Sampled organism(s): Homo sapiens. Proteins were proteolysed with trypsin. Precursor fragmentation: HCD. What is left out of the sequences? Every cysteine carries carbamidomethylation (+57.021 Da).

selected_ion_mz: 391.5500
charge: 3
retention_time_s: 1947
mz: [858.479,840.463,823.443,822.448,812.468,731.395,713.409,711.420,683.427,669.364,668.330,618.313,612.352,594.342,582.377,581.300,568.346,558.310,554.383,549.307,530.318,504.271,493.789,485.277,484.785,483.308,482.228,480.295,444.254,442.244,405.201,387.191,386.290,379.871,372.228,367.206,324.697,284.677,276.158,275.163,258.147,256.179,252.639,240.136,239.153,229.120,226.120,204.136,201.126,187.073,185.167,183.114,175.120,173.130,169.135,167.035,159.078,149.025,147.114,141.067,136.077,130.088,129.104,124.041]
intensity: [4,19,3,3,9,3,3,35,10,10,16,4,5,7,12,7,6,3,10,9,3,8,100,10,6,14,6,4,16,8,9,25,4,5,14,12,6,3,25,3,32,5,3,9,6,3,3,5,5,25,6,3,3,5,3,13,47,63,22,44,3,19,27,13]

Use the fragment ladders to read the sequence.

Neutral mass 1171.628 Da (precursor m/z 391.5500, 3+).

Beginning at water plus a proton (19.018), read the y ions from the C-terminus:
y1 147.114: +128.096 = K
y2 276.158: +129.044 = E
y3 405.201: +129.043 = E
y4 504.271: +99.070 = V
y5 618.313: +114.042 = N
y6 731.395: +113.082 = L/I
MH+ exceeds the last y ion by 441.24, corresponding to a gap of unknown composition

b series (read from the N-terminus; start 1.007, a proton):
b? 187.073: +186.066 = a gap consistent with W, or A + D, or E + G
b? 442.244: +255.171 = a gap consistent with R + V

These steps get as far as [186.066][255.171]LNVEEK, leaving the gaps open. Mass does not tell L from I, so L stands for either.

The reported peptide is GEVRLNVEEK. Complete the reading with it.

186.066 Da is GE, whose residues add up to 186.064.
255.171 Da is VR, whose residues add up to 255.170.
The whole peptide comes to 1171.620 Da, against 1171.628 measured.

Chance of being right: 99%
What each peak is: 129.104: y1-H2O, 130.088: y1-NH3, 147.114: y1, 159.078: a2, 187.073: b2, 201.126: EV-CO internal, 229.120: EV internal, 252.639: y4^2, 256.179: VR internal, 258.147: a3, 276.158: y2, 387.191: y3-H2O, 405.201: y3, 442.244: b4, 444.254: y7^2, 483.308: VRLN internal, 484.785: y8-H2O^2, 485.277: y8-NH3^2, 493.789: y8^2, 504.271: y4, 549.307: y9-H2O^2, 558.310: y9^2, 618.313: y5, 731.395: y6